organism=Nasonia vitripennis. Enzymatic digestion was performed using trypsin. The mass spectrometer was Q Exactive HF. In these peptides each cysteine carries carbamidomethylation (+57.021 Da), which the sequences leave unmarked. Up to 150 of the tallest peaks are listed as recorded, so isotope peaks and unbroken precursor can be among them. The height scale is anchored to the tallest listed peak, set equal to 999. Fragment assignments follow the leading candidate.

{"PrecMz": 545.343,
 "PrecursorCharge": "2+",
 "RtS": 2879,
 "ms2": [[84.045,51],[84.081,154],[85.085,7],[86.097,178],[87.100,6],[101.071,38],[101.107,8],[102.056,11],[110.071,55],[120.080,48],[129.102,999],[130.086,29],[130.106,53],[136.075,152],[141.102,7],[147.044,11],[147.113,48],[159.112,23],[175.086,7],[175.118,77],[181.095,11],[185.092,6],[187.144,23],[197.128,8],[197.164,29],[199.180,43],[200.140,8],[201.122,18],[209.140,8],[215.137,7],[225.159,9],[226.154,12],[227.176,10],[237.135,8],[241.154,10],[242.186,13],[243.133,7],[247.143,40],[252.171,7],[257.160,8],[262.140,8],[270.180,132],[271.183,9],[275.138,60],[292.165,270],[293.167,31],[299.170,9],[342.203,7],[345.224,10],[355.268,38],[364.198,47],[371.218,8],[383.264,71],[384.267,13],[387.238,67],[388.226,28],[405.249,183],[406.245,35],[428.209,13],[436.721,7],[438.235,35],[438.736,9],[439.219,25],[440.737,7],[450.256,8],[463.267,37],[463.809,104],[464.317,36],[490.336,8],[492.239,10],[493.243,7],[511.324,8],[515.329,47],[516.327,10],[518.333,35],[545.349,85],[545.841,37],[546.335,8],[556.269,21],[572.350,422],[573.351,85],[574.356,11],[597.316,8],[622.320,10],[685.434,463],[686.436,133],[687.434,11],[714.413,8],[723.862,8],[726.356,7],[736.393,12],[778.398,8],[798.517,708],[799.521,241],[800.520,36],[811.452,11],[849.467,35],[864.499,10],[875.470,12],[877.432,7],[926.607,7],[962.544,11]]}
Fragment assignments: imm K-NH3 (84.081), imm K-NH3 13C (85.085), imm L/I (86.097), imm L/I 13C (87.100), imm K (101.107), imm Y (136.075), y1 (175.118), LI-CO internal (199.180), LI internal (227.176), KL internal (242.186), y2-NH3 (257.160), b2-NH3 (275.138), b2 (292.165), b2 13C (293.167), GGLA internal (299.170), y3 (345.224), KLI internal (355.268), b3-H2O (387.238), b3-NH3 (388.226), b3 (405.249), y9^2 (463.809), a4 (490.336), y5 (515.329), b4 (518.333), y6 (572.350), y6 13C (573.351), y6 13C2 (574.356), y7 (685.434), y7 13C (686.436), y7 13C2 (687.434), y8 (798.517), y8 13C (799.521), y8 13C2 (800.520), y9 (926.607)
Suggested sequence: YKLIGGLAVR (99%)
Source protein: 40S ribosomal protein S3 (100114225, A0A7M7GAL4)
Location: 108-117
Taxon: Nasonia vitripennis
Residues the ladder does not order: G6-L7, A8-V9